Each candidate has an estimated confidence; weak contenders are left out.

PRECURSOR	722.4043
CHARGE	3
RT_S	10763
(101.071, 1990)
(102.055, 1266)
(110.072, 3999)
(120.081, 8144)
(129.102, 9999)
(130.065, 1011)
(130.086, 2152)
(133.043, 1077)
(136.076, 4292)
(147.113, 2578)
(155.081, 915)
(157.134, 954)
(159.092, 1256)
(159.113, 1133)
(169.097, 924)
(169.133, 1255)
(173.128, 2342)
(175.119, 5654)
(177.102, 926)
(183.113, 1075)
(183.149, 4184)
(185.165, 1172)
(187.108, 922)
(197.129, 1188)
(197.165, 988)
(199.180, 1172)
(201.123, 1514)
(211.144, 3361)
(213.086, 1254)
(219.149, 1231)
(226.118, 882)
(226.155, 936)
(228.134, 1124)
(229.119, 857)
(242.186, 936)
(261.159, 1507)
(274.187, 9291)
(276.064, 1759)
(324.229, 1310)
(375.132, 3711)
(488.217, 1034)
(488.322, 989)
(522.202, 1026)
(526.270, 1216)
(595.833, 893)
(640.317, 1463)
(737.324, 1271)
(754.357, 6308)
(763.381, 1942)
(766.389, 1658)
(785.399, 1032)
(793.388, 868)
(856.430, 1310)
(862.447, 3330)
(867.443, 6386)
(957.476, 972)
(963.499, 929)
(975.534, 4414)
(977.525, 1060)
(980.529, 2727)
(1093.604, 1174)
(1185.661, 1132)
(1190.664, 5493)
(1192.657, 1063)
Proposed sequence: KLFVC(cam)DVLPLIINNHDVR, 0.99
Formula: C98H161N27O26S; Error: +3.9 ppm; Matched intensity: 62%; Taxon: Homo sapiens
Matched peaks:
* 110.072 = immonium H
* 120.081 = immonium F
* 133.043 = immonium C(cam)
* 175.119 = y1
* 183.149 = internal-LP-CO
* 211.144 = internal-LP
* 228.134 = internal-IN
* 242.186 = b2
* 261.159 = internal-LF
* 274.187 = y2
* 276.064 = internal-C(cam)D
* 324.229 = internal-LPL
* 375.132 = internal-VC(cam)D
* 488.217 = internal-C(cam)DVL
* 488.322 = b4
* 522.202 = internal-FVC(cam)D
* 526.270 = y4
* 595.833 = y10++
* 640.317 = y5
* 737.324 = y6-NH3
* 754.357 = y6
* 763.381 = b6
* 862.447 = b7
* 867.443 = y7
* 963.499 = y8-NH3
* 975.534 = b8
* 980.529 = y8
* 1093.604 = y9
* 1185.661 = b10
* 1190.664 = y10

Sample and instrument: Organism(s): Homo sapiens. enzyme=trypsin. Fragmentation mode: HCD.